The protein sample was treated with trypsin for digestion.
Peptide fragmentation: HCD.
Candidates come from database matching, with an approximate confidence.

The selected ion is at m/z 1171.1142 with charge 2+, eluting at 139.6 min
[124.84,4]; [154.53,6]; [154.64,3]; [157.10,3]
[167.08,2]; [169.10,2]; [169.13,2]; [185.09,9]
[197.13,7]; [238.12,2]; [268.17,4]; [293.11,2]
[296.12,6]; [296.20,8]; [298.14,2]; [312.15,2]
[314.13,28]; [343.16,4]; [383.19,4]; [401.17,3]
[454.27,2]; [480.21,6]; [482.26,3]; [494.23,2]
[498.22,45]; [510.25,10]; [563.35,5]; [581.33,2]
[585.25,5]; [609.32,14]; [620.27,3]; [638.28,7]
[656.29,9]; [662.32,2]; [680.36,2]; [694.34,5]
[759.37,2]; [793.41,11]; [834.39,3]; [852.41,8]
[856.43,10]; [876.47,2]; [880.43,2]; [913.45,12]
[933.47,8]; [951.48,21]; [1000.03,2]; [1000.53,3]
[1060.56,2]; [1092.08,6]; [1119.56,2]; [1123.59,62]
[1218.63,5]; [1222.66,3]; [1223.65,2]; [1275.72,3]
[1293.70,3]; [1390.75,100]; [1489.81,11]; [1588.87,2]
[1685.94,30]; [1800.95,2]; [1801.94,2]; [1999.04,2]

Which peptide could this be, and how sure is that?
ASPSPTDPVVPAVPIGPPPAGFRD - secure

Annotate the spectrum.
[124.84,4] [unassigned]; [154.53,6] [unassigned]; [154.64,3] [unassigned]; [157.10,3] [internal SP-CO]
[167.08,2] [internal SP-H2O]; [169.10,2] [internal PA]; [169.13,2] [internal PV-CO]; [185.09,9] [internal SP]
[197.13,7] [internal PV]; [238.12,2] [b3-H2O]; [268.17,4] [internal VPA]; [293.11,2] [unassigned]
[296.12,6] [internal PTD-H2O]; [296.20,8] [internal PVV]; [298.14,2] [unassigned]; [312.15,2] [internal DPV]
[314.13,28] [internal PTD]; [343.16,4] [b4]; [383.19,4] [internal PSPT]; [401.17,3] [internal SPTD]
[454.27,2] [unassigned]; [480.21,6] [unassigned]; [482.26,3] [unassigned]; [494.23,2] [y4]
[498.22,45] [internal PSPTD]; [510.25,10] [internal PTDPV]; [563.35,5] [internal PVVPAV]; [581.33,2] [unassigned]
[585.25,5] [unassigned]; [609.32,14] [internal PTDPVV]; [620.27,3] [unassigned]; [638.28,7] [b7-H2O]
[656.29,9] [b7]; [662.32,2] [y6]; [680.36,2] [unassigned]; [694.34,5] [unassigned]
[759.37,2] [y7]; [793.41,11] [unassigned]; [834.39,3] [b9-H2O]; [852.41,8] [b9]
[856.43,10] [y8]; [876.47,2] [unassigned]; [880.43,2] [unassigned]; [913.45,12] [y9]
[933.47,8] [b10-H2O]; [951.48,21] [b10]; [1000.03,2] [y20 2+]; [1000.53,3] [y20 2+ iso1]
[1060.56,2] [unassigned]; [1092.08,6] [y22 2+]; [1119.56,2] [b12]; [1123.59,62] [y11]
[1218.63,5] [b13]; [1222.66,3] [y12]; [1223.65,2] [unassigned]; [1275.72,3] [unassigned]
[1293.70,3] [y13]; [1390.75,100] [y14]; [1489.81,11] [y15]; [1588.87,2] [y16]
[1685.94,30] [y17]; [1800.95,2] [y18]; [1801.94,2] [y18 iso1]; [1999.04,2] [unassigned]

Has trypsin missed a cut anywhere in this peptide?
1 in total, after R23.

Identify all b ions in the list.
b4, b7, b9, b10, b12 and b13.

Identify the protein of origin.
Pyruvate carboxylase, mitochondrial (PC, P11498), residues 520 to 543.